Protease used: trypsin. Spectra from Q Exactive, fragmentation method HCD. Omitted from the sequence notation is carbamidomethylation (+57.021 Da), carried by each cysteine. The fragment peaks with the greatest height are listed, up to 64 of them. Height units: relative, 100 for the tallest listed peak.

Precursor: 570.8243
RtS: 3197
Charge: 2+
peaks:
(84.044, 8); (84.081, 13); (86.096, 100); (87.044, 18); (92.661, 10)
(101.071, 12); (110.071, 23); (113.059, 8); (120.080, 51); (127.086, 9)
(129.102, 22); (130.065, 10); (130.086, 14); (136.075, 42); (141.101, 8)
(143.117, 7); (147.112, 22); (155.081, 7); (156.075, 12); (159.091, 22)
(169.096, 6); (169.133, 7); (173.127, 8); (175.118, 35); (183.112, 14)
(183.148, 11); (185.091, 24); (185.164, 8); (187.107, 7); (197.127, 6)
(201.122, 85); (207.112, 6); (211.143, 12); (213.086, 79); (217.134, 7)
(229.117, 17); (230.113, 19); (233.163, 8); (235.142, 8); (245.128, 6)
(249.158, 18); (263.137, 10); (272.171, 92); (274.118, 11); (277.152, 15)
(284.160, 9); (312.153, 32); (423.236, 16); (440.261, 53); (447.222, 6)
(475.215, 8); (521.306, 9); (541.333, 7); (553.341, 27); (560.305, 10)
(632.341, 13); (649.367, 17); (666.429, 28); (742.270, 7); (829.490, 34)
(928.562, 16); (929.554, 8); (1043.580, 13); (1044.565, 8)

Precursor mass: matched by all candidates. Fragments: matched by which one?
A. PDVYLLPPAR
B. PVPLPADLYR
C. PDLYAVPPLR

The answer is A. b and y ions that find a matching peak: 10 for A, 3 for B and 4 for C.

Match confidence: 99%
Ion assignments:
175.118,y1
440.261,y4
553.341,y5
666.429,y6
829.490,y7
928.562,y8
1043.580,y9
213.086,b2
312.153,b3
475.215,b4
423.236,y4-NH3
185.091,a2
284.160,a3
447.222,a4
141.101,int. PA-CO
169.096,int. PA
183.148,int. LP-CO
211.143,int. LP
235.142,int. VY-CO
249.158,int. YL-CO
263.137,int. VY
277.152,int. YL
86.096,immonium L/I
136.075,immonium Y